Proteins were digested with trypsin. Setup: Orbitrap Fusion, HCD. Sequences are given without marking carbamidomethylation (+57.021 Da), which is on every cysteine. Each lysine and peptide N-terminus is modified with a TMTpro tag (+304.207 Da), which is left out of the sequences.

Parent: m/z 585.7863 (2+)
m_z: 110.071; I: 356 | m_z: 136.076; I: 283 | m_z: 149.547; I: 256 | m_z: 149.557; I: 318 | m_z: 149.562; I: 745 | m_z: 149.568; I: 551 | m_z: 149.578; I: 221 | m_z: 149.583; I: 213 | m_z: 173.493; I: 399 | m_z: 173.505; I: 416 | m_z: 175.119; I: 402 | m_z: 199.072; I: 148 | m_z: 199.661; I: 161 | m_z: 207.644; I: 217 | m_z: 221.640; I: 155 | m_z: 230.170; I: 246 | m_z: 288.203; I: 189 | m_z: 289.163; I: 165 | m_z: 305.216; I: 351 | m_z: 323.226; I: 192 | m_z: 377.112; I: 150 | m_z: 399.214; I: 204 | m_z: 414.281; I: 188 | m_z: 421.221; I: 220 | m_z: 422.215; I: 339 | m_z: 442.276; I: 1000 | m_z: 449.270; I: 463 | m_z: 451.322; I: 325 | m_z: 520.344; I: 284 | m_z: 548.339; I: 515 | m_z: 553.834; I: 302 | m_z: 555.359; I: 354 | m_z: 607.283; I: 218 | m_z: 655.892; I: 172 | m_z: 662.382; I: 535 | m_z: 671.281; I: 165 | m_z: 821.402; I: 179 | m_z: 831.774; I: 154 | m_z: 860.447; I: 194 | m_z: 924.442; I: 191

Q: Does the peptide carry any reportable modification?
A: Yes, the peptide has oxidation on M5.

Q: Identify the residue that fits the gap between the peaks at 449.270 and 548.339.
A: The gap amounts to 99.069; the matching residue is valine (V) at residue mass 99.068.

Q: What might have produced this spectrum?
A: GSVNM[+15.9949]DLD
Assignment confidence: fairly confident
Other contenders: none

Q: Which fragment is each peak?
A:
305.22 tag ion
449.27 b2
520.34 a3
548.34 b3
662.38 b4
860.45 b6-CH4SO
924.44 b6

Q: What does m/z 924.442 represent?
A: It is b6 at m/z 924.442: the first 6 residues (GSVNMD), charge 1+.

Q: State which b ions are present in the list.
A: b2, b3, b4 and b6.

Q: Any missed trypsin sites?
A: The peptide contains none.

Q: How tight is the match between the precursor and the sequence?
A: Expected m/z 585.7852; deviation +1.8 ppm.